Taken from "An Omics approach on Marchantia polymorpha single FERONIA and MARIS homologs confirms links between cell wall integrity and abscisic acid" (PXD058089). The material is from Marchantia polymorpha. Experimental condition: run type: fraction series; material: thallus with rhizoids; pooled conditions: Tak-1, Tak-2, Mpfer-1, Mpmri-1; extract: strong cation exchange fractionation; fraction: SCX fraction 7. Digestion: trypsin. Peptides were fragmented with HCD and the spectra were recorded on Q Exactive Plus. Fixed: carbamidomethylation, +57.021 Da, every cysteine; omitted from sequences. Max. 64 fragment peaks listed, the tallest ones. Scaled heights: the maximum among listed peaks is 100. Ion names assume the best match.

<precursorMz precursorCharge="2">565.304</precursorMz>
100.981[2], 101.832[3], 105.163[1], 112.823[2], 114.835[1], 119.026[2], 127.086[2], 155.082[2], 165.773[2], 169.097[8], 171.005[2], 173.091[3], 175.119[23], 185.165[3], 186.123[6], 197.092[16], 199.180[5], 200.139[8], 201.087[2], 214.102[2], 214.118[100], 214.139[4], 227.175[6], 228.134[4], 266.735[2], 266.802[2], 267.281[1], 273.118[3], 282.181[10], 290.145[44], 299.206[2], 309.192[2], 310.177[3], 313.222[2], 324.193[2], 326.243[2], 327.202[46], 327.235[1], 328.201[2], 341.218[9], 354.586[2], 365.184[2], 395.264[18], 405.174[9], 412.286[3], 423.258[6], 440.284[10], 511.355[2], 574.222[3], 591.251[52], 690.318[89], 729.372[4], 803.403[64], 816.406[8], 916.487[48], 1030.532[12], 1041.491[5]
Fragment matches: 175.119 [y1+ +R], 290.145 [y2+ +D], 405.174 [y3+ +D], 591.251 [y4+ +W], 690.318 [y5+ +V], 803.403 [y6+ +L], 916.487 [y7+ +I], 1030.532 [y8+ +N], 214.118 [b2+ +VN], 327.202 [b3+ +I], 440.284 [b4+ +L], 273.118 [y2-NH3+], 574.222 [y4-NH3+], 197.092 [b2-NH3+], 309.192 [b3-H2O+], 310.177 [b3-NH3+], 423.258 [b4-NH3+], 186.123 [a2+], 299.206 [a3+], 199.180 [IL-CO internal], 200.139 [NI-CO internal], 227.175 [IL internal], 228.134 [NI internal], 326.243 [ILV internal], 341.218 [NIL internal]
Sequences that fit:
#1 VNILVWDDR	0.50
#2 VNLLVWDDR	0.50
I/L variants: identical fragment masses.